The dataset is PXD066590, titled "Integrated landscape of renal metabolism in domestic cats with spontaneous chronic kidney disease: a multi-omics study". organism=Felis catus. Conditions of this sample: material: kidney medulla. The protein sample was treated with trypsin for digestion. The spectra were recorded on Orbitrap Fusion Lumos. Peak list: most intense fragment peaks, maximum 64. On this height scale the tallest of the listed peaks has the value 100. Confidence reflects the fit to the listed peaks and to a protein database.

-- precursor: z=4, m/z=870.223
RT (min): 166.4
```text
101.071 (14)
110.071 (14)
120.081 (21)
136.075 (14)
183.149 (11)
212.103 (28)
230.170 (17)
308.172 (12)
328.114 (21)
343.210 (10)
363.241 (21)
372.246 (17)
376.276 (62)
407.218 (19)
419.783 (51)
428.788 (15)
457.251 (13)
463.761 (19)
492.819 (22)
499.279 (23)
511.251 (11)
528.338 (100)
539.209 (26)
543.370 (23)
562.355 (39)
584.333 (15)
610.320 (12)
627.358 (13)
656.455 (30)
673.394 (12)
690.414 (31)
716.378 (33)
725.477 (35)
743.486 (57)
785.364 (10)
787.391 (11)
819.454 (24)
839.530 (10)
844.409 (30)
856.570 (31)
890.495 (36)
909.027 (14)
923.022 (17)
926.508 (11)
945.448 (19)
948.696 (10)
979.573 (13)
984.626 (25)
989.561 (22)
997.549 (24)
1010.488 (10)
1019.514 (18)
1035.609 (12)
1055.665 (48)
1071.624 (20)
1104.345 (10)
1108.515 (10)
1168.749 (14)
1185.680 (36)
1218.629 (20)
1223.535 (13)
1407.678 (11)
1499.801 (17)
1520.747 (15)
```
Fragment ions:
b23^2: 1185.68
b6: 716.38
y8: 844.41
b9: 997.55
b21^2: 1071.62
y9: 945.45
cleaved tag: 230.17
b18^2: 923.02
y14: 1520.75
immonium Y: 136.08
immonium H: 110.07
y4: 457.25
b19^2: 979.57
y6: 627.36
y11: 1223.54
y6-NH3: 610.32
int. LGH: 308.17
y7: 787.39
y13: 1407.68
b8: 926.51
y10: 1108.52
y3: 343.21
Candidate: (tmt)-DLGGSGPLAIGLSVALGHLLAIDYTGC(cam)GINPAR [probable, 90%]
Formula: C151[13C]4H254N41[15N]O46S; Backbone bonds with an ion: 15 of 32; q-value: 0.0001; Protein match: Aquaporin-1 (AQP1, A0ABI7XLC5); Position in protein: 188-220; Species: Felis catus; Observed mass: 3476.863 Da